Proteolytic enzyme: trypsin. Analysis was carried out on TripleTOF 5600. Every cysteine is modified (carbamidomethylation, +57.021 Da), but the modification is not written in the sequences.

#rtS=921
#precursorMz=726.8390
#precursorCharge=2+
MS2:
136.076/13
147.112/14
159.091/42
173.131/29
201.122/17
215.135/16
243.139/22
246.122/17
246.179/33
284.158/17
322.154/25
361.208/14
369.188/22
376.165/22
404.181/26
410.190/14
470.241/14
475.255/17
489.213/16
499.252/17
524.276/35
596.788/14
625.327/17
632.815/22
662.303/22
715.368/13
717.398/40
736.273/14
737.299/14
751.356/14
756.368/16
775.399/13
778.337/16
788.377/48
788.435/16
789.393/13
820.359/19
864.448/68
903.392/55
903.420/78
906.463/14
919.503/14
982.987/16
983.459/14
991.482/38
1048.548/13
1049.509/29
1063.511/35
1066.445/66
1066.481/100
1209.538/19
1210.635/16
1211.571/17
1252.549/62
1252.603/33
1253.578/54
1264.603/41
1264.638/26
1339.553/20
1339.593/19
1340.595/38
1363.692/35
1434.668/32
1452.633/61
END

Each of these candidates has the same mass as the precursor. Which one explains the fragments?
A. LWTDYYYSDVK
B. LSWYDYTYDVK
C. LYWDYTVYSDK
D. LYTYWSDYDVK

B
Matched ions (b and y): 4 for A, 11 for B, 2 for C and 5 for D.

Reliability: firm, 99%
Annotated peaks: {"136.076": "immonium Y", "147.112": "y1", "159.091": "immonium W", "173.131": "a2", "201.122": "b2", "246.179": "y2", "361.208": "y3", "369.188": "b3-H2O", "524.276": "y4", "625.327": "y5", "788.377": "y6", "903.420": "y7", "1066.481": "y8", "1252.549": "y9", "1339.593": "y10"}